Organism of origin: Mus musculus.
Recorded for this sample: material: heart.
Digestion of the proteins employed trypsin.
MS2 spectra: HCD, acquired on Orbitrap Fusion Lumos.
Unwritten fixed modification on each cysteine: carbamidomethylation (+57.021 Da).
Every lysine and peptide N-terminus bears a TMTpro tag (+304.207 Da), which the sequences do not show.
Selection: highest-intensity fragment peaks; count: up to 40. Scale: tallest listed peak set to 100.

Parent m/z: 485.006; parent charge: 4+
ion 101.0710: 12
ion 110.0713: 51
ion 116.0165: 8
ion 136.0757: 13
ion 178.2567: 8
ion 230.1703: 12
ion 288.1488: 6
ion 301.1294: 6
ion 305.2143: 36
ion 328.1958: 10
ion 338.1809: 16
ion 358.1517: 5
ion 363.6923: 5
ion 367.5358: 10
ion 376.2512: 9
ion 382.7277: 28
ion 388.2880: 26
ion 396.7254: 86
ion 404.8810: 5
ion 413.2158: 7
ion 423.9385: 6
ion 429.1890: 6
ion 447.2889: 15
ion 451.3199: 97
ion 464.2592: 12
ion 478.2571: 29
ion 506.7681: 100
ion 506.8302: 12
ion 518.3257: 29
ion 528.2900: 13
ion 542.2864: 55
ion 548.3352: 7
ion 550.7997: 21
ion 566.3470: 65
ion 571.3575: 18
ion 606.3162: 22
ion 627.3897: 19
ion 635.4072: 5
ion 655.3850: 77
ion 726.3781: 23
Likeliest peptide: AAAHHYGAQCDK (prob. 99%)
Elemental formula: C71[13C]14H131N21[15N]4O24S | Monoisotopic mass: 1935.9871 Da | Matched intensity: 80% | Protein match: NADH dehydrogenase [ubiquinone] 1 alpha subcomplex subunit 8 (Ndufa8, Q9DCJ5) | Measured neutral mass: 1935.995 Da
Assignments:
ion 101.0710: 12 "immonium Q"
ion 110.0713: 51 "immonium H"
ion 116.0165: 8 "unassigned"
ion 136.0757: 13 "immonium Y"
ion 178.2567: 8 "unassigned"
ion 230.1703: 12 "unassigned"
ion 288.1488: 6 "unassigned"
ion 301.1294: 6 "int. HY"
ion 305.2143: 36 "whole tag"
ion 328.1958: 10 "b4^2"
ion 338.1809: 16 "b7^3"
ion 358.1517: 5 "int. HYG"
ion 363.6923: 5 "y3^2"
ion 367.5358: 10 "unassigned"
ion 376.2512: 9 "b1"
ion 382.7277: 28 "unassigned"
ion 388.2880: 26 "unassigned"
ion 396.7254: 86 "b5^2"
ion 404.8810: 5 "unassigned"
ion 413.2158: 7 "unassigned"
ion 423.9385: 6 "unassigned"
ion 429.1890: 6 "int. HYGA"
ion 447.2889: 15 "b2"
ion 451.3199: 97 "y1"
ion 464.2592: 12 "unassigned"
ion 478.2571: 29 "b6^2"
ion 506.7681: 100 "b7^2"
ion 506.8302: 12 "unassigned"
ion 518.3257: 29 "b3"
ion 528.2900: 13 "unassigned"
ion 542.2864: 55 "b8^2"
ion 548.3352: 7 "y2-18"
ion 550.7997: 21 "unassigned"
ion 566.3470: 65 "y2"
ion 571.3575: 18 "unassigned"
ion 606.3162: 22 "b9^2"
ion 627.3897: 19 "a4"
ion 635.4072: 5 "unassigned"
ion 655.3850: 77 "b4"
ion 726.3781: 23 "y3"